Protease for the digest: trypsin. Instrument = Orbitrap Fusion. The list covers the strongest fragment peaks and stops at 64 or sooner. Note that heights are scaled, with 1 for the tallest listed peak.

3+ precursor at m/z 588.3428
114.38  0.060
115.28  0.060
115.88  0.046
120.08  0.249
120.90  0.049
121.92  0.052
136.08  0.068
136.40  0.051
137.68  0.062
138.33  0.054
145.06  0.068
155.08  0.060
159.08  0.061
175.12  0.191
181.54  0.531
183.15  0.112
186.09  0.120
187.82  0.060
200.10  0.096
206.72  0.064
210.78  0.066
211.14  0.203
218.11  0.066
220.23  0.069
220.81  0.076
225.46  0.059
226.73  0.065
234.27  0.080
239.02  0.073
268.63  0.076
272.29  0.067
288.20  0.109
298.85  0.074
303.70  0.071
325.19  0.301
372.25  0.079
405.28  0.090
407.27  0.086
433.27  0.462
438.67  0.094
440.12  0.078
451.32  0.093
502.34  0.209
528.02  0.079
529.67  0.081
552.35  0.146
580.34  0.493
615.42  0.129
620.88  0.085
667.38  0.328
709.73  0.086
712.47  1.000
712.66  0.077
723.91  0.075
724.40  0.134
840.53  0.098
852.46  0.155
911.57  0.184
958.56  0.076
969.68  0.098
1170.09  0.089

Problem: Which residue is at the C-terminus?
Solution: Arginine, written R.

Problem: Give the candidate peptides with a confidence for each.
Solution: (+304.21)-GAFSGQAQPLLTLR, 0.99

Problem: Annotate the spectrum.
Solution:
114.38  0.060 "?"
115.28  0.060 "?"
115.88  0.046 "?"
120.08  0.249 "imm(F)"
120.90  0.049 "?"
121.92  0.052 "?"
136.08  0.068 "?"
136.40  0.051 "?"
137.68  0.062 "?"
138.33  0.054 "?"
145.06  0.068 "internal SG"
155.08  0.060 "?"
159.08  0.061 "?"
175.12  0.191 "y1"
181.54  0.531 "?"
183.15  0.112 "internal PL-28"
186.09  0.120 "internal GQ"
187.82  0.060 "?"
200.10  0.096 "internal QA"
206.72  0.064 "?"
210.78  0.066 "?"
211.14  0.203 "internal PL"
218.11  0.066 "?"
220.23  0.069 "?"
220.81  0.076 "?"
225.46  0.059 "?"
226.73  0.065 "?"
234.27  0.080 "?"
239.02  0.073 "?"
268.63  0.076 "?"
272.29  0.067 "?"
288.20  0.109 "y2"
298.85  0.074 "?"
303.70  0.071 "?"
325.19  0.301 "?"
372.25  0.079 "?"
405.28  0.090 "a2"
407.27  0.086 "?"
433.27  0.462 "b2"
438.67  0.094 "?"
440.12  0.078 "?"
451.32  0.093 "?"
502.34  0.209 "y4"
528.02  0.079 "?"
529.67  0.081 "?"
552.35  0.146 "a3"
580.34  0.493 "b3"
615.42  0.129 "y5"
620.88  0.085 "?"
667.38  0.328 "b4"
709.73  0.086 "?"
712.47  1.000 "y6"
712.66  0.077 "?"
723.91  0.075 "?"
724.40  0.134 "b5"
840.53  0.098 "y7"
852.46  0.155 "b6"
911.57  0.184 "y8"
958.56  0.076 "?"
969.68  0.098 "?"
1170.09  0.089 "?"